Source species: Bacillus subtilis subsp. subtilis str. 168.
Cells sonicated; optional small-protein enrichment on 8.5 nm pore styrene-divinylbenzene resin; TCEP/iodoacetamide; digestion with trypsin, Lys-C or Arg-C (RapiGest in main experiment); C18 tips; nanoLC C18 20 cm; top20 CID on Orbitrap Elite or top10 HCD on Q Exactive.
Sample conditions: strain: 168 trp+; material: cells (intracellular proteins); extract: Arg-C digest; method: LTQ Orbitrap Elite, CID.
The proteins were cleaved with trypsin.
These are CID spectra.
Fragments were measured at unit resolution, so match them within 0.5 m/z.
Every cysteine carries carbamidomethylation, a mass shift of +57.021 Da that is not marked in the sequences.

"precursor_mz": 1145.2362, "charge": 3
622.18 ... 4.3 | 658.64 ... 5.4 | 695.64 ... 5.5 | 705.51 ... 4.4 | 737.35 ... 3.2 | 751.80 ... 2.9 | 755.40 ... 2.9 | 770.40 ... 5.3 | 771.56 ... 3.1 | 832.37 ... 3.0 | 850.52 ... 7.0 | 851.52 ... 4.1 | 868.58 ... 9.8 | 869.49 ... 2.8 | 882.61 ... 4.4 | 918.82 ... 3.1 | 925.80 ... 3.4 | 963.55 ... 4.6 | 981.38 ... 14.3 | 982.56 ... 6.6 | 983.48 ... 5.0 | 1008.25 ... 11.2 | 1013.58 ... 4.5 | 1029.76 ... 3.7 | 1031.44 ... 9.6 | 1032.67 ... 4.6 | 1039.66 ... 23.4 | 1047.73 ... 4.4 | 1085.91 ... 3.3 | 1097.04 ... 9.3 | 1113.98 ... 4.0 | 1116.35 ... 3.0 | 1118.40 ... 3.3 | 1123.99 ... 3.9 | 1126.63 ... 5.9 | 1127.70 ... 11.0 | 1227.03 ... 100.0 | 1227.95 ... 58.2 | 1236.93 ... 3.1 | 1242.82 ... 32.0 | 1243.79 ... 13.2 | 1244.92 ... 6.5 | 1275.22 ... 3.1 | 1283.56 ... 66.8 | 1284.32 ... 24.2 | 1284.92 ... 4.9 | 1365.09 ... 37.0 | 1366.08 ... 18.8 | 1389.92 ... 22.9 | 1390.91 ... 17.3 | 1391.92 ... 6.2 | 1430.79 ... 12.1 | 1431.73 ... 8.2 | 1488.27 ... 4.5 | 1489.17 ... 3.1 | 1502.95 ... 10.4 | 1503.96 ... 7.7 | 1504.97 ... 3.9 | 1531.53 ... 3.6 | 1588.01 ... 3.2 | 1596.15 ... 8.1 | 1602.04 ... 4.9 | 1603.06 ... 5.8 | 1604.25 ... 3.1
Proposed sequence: IEESDMYLYPDLN[+0.9840]TFVIFPWTAEKGKVAR - moderate
Assigned peaks: 1227.03 y21^2+; 1283.56 y22^2+; 1365.09 y23^2+; 1242.82 y11; 1039.66 y18^2+; 1389.92 y12; 1390.91 y12 13C; 1243.79 y11 13C; 1430.79 y24^2+; 1127.70 y10-H2O; 1502.95 y13; 868.58 b7; 1503.96 y13 13C; 1126.63 b9-H2O; 1603.06 y14 13C; 695.64 y12^2+; 658.64 y6; 1602.04 y14; 963.55 b8-H2O; 1488.27 y25^2+; 705.51 b6; 925.80 y16^2+; 869.49 b7 13C